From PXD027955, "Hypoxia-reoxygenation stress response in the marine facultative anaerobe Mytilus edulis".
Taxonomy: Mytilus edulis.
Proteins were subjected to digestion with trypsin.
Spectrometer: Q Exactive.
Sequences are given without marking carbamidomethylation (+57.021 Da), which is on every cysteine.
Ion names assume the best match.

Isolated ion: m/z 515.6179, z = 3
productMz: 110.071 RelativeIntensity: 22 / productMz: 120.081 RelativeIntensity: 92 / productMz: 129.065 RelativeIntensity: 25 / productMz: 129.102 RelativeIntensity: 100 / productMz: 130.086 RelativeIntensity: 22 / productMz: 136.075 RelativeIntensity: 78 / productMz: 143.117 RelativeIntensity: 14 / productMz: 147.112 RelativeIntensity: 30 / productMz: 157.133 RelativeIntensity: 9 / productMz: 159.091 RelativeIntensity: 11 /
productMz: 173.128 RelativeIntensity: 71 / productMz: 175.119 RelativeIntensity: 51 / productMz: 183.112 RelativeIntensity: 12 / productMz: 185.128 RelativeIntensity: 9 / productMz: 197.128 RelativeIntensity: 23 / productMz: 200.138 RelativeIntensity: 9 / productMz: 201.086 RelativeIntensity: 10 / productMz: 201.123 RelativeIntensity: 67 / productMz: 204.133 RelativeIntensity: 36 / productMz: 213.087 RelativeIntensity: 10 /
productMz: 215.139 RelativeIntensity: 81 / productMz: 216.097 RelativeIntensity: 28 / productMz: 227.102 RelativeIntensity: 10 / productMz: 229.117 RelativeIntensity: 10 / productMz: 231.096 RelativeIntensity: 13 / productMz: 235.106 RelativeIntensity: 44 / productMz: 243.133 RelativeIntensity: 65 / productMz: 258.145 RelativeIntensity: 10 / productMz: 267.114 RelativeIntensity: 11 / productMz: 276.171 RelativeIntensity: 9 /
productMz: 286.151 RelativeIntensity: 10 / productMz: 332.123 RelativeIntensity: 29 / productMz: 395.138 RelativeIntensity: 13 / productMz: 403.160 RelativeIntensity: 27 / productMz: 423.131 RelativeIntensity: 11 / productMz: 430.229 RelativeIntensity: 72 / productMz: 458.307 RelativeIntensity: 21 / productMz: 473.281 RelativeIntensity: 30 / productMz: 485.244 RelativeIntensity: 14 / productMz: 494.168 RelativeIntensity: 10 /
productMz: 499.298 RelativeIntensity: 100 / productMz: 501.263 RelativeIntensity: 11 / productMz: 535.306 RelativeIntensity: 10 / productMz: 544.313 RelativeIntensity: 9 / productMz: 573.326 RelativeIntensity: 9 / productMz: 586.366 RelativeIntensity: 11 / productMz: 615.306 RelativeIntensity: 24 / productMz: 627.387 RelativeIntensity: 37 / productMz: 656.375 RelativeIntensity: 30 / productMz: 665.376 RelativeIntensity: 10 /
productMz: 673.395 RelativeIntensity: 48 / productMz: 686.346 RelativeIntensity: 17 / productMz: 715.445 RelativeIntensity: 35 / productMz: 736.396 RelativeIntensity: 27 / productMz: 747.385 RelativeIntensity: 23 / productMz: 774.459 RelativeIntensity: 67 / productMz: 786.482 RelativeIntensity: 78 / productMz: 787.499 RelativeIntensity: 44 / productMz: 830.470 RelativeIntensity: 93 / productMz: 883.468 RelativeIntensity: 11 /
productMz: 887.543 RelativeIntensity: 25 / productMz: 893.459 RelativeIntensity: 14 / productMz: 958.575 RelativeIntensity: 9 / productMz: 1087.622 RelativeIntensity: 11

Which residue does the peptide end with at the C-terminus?
Arginine, R.

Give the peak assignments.
175.119 [y1 +R] | 499.298 [y4 +PVQ] | 627.387 [y5 +K] | 774.459 [y6 +F] | 887.543 [y7 +L] | 958.575 [y8 +A] | 1087.622 [y9 +E] | 544.313 [y9++] | 665.376 [y11++ +LE] | 216.097 [b2 +TN] | 286.151 [y2-NH3] | 535.306 [y9-H2O++] | 656.375 [y11-H2O++] | 120.081 [immonium F]

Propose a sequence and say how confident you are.
TNLEEALFKPVQR
Chance of being right: 99%
Not ruled out: none found
Probable co-eluting peptide: LELSLGIQR, charge 2, m/z 514.81; its peaks: 243.133 [b2] | 473.281 [y4] | 586.366 [y5] | 673.395 [y6] | 786.482 [y7]